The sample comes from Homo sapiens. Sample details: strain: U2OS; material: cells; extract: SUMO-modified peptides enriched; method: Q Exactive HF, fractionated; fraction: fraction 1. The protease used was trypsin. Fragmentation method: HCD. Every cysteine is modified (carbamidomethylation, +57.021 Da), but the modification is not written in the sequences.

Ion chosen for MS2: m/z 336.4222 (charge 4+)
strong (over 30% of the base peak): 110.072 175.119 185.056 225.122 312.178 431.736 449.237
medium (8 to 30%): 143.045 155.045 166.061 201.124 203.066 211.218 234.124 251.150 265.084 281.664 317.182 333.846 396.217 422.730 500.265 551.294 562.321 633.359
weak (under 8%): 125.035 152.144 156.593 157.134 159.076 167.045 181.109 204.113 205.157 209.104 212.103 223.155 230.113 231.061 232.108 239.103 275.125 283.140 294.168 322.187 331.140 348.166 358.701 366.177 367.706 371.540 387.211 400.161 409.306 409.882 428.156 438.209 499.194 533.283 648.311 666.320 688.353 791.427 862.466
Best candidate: DDLHAGTALHHR, high
Chemical formula: C56H87N21O18 | Calculated monoisotopic mass: 1341.6538 Da | Precursor mass error: +4.4 ppm | Protein: POU domain, class 3, transcription factor 3 (POU3F3, P20264) | Location: 156-167 | Taxon: Homo sapiens | Observed mass: 1341.660 Da | Stretches of unproven order: none
Identified fragments:
110.072: immonium H
156.593: y2²⁺
159.076: int GT
175.119: y1
181.109: int HA-CO
203.066: a2
209.104: int HA
212.103: int AGT-H2O
223.155: int LH-CO
225.122: y3²⁺
230.113: int AGT
231.061: b2
251.150: int LH
275.125: int HH
281.664: y4²⁺
294.168: y2-H2O
312.178: y2
317.182: y5²⁺
322.187: int LHA
333.846: y9³⁺
358.701: y6-H2O²⁺
366.177: int DLH
367.706: y6²⁺
371.540: y10³⁺
387.211: y7-H2O²⁺
396.217: y7²⁺
409.882: y11³⁺
422.730: y8-H2O²⁺
431.736: y8²⁺
449.237: y3
500.265: y9²⁺
562.321: y4
633.359: y5
791.427: y7
862.466: y8